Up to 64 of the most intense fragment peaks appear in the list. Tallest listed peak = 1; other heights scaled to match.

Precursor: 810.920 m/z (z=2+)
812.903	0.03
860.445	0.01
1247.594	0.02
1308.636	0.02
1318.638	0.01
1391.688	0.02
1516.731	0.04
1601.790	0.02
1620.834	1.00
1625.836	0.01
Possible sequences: {"K(hib)VYFHTDAAQAVGK": "40%"}
Assignments: y9 = 860.445, b10 = 1247.594, b11 = 1318.638, prec = 1620.834

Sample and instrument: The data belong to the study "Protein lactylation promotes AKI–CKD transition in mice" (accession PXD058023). The sample was taken from Mus musculus. Proteolysis: trypsin. The instrument was timsTOF Pro. Where isotope peaks gave a fragment's charge, it was converted to its singly charged m/z.